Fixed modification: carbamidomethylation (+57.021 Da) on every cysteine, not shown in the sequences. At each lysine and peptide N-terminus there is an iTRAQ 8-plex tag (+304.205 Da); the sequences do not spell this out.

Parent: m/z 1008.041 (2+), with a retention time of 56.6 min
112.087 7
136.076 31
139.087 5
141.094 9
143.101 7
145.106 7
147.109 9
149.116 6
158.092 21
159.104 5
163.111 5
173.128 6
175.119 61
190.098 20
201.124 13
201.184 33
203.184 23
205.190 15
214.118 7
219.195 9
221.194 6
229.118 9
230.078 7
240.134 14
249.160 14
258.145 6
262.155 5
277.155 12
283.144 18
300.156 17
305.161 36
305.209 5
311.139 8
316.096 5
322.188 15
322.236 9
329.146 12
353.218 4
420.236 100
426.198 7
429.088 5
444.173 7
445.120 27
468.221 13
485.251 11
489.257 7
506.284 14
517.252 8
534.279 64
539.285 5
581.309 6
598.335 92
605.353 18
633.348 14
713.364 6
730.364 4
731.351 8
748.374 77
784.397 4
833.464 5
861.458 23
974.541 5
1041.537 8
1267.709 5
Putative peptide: DNVDLLGSLADLYFR (very strong)
Modified residues: only the fixed ones; Chemical formula: C84[13C]7H143N22[15N]O28; Protein match: Anaphase promoting complex subunit 7 (Anapc7, D3ZIT4); Position in protein: 302-316
Annotated peaks:
* 112.087 = R-NH3 immonium
* 136.076 = Y immonium
* 158.092 = y_1-NH3+
* 173.128 = int(SL-CO)
* 175.119 = y_1+
* 201.124 = int(SL)
* 214.118 = int(NV)
* 229.118 = int(DL)
* 240.134 = int(LGS-H2O)
* 249.160 = int(LY-CO)
* 258.145 = int(LGS)
* 277.155 = int(LY)
* 283.144 = int(YF-CO)
* 300.156 = int(LAD)
* 305.161 = y_2-NH3+
* 305.209 = cleaved tag
* 311.139 = int(YF)
* 322.188 = y_2+
* 329.146 = int(NVD)
* 420.236 = b_1+
* 468.221 = y_3-NH3+
* 485.251 = y_3+
* 506.284 = a_2+
* 517.252 = b_2-NH3+
* 534.279 = b_2+
* 581.309 = y_4-NH3+
* 598.335 = y_4+
* 605.353 = a_3+
* 633.348 = b_3+
* 713.364 = y_5+
* 730.364 = b_4-H2O+
* 731.351 = b_4-NH3+
* 748.374 = b_4+
* 784.397 = y_6+
* 833.464 = a_5+
* 861.458 = b_5+
* 974.541 = b_6+
* 1041.537 = y_9+
* 1267.709 = y_11+

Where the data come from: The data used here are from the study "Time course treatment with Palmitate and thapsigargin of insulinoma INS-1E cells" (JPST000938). The sample comes from Rattus rattus. The sample: material: INS-1E insulinoma cells; strain: INS-1E. The protease here was trypsin. Which instrument and fragmentation? LTQ Orbitrap Velos and HCD.